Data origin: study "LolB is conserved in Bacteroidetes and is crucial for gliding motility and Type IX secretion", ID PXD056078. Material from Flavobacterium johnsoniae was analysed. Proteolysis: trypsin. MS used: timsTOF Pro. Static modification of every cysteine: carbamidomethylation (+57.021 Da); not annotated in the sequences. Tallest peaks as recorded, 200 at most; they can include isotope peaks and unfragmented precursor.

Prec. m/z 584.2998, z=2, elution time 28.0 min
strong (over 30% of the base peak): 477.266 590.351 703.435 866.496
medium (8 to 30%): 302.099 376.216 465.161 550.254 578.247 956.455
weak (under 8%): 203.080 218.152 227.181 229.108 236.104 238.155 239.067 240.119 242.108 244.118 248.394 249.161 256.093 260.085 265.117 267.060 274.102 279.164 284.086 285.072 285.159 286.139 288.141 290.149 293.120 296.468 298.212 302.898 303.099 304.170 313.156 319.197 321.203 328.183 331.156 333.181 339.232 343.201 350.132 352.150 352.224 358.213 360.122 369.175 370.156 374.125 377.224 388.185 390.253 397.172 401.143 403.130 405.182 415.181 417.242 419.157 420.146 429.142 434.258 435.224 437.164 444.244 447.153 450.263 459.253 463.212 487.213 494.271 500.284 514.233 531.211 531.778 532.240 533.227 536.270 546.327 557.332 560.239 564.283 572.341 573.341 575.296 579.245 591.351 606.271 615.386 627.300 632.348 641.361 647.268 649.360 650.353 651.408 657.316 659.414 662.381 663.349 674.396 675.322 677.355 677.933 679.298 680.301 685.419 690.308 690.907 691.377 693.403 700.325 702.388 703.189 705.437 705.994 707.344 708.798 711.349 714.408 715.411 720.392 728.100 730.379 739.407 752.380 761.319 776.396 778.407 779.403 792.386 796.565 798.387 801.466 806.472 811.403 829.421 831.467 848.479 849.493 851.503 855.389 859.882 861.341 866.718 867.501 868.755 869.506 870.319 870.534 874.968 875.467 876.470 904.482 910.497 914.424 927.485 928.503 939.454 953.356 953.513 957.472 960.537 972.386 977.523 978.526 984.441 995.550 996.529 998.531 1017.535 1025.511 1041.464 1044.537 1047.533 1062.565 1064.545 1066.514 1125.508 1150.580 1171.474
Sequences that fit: {"DGEYLITGTAK": "near certain, 99%"}
Modifications: none | Molecular formula: C51H82N12O19 | Calculated mass: 1166.5819 Da | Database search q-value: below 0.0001
Peak assignments:
mz,ion
218.152,y2
274.102,a3
284.086,b3-H2O
302.099,b3
303.099,b3 M+1
319.197,y3
350.132,internal-GEY
352.224,y7^2
358.213,y4-H2O
376.216,y4
437.164,a4
447.153,b4-H2O
459.253,y5-H2O
465.161,b4
477.266,y5
550.254,a5
560.239,b5-H2O
572.341,y6-H2O
573.341,y6-H2O M+1
575.296,parent-H2O^2
578.247,b5
579.245,b5 M+1
590.351,y6
591.351,y6 M+1
685.419,y7-H2O
703.435,y7
792.386,b7
848.479,y8-H2O
866.496,y8
867.501,y8 M+1
977.523,y9-H2O
978.526,y9-H2O M+1
995.550,y9